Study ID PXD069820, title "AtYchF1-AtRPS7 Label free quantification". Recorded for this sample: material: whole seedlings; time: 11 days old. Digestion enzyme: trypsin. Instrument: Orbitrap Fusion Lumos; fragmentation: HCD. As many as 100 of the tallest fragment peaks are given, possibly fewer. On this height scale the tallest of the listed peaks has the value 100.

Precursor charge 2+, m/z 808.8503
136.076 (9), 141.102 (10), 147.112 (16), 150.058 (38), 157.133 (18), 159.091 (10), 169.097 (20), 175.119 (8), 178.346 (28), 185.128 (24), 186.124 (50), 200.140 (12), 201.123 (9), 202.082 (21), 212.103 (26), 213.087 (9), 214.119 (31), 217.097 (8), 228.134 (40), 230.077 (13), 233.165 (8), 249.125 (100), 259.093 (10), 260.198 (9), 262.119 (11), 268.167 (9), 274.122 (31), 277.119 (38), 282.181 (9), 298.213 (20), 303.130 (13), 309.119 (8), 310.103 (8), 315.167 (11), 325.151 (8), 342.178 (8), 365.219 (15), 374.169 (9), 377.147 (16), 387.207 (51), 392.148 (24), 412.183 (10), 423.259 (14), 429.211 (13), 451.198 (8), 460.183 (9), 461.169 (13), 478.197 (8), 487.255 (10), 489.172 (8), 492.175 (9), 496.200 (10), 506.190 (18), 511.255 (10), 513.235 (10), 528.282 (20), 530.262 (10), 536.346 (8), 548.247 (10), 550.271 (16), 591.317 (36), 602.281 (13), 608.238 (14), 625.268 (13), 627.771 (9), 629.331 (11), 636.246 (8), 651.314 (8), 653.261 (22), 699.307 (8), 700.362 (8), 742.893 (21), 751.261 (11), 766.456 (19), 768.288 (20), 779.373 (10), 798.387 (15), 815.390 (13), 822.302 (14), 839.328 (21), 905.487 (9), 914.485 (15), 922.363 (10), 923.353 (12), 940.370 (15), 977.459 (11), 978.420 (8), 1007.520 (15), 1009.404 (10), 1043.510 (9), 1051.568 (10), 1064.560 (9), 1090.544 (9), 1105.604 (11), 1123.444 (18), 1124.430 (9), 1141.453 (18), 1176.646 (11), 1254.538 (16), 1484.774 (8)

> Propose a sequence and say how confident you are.
FEDNFDATSNLNVM
Reliability: 99%

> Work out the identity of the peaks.
249.125: y2
150.058: y1
277.119: b2
392.148: b3
653.261: b5
839.328: b7
768.288: b6
1123.444: b10-H2O
506.190: b4
1141.453: b10
377.147: int. DNF
1254.538: b11
940.370: b8
822.302: b7-NH3
303.130: int. TSN
429.211: int. SNLN
625.268: a5
923.353: b8-NH3
751.261: b6-NH3
315.167: int. SNL
922.363: b8-H2O
1009.404: b9-H2O
492.175: int. DNFD
374.169: int. ATSN
1124.430: b10-NH3
478.197: a4
489.172: b4-NH3
342.178: int. NLN